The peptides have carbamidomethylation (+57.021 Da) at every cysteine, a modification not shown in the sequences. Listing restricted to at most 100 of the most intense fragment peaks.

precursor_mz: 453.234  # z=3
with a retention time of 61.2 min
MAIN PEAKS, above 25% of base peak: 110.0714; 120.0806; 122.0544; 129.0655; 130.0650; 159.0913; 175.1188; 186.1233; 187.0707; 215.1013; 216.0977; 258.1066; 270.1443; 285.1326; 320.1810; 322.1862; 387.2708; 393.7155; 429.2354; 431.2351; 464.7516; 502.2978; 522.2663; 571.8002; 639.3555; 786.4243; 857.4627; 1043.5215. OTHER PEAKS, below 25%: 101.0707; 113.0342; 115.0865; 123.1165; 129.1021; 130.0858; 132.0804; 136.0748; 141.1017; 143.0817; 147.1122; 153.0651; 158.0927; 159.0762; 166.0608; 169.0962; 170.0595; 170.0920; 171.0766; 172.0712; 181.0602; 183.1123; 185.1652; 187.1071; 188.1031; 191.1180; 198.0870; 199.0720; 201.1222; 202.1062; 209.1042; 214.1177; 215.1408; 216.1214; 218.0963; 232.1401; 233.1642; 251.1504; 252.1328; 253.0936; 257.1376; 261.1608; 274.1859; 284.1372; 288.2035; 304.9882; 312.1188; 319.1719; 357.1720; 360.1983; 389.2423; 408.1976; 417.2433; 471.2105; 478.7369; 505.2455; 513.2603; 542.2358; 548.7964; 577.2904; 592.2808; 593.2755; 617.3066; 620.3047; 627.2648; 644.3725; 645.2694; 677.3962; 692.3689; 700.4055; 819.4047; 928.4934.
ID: TNVDAAFHDLVR (0.99)
Molecular formula: C59H92N18O19; Calculated monoisotopic mass: 1356.6786 Da; Intensity explained: 58%; Bonds covered: 10 of 11; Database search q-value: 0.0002
Fragment assignments: {"b2": 216.0977, "y5": 639.3555, "y5++": 320.1810, "y4": 502.2978, "imm. F": 120.0806, "imm. H": 110.0714, "y8++": 464.7516, "y6": 786.4243, "y9++": 522.2663, "y1": 175.1188, "y6++": 393.7155, "y7++": 429.2354, "int. DA": 187.0707, "y9": 1043.5215, "y3": 387.2708, "int. NV-CO": 186.1233, "int. FH": 285.1326, "y7": 857.4627, "y10++": 571.8002, "int. DAA": 258.1066, "int. VD": 215.1013, "b2-NH3": 199.0720, "int. DA-CO": 159.0762, "y8": 928.4934, "a2": 188.1031, "y1-NH3": 158.0927, "y2": 274.1859, "int. AA-CO": 115.0865, "int. AA": 143.0817, "int. VD-CO": 187.1071, "int. HD": 253.0936, "y11-NH3++": 620.3047, "int. NV": 214.1177, "y9-H2O++": 513.2603, "b2-H2O": 198.0870, "int. FH-CO": 257.1376}

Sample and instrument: The protease here was trypsin. Instrument: Q Exactive HF-X, HCD.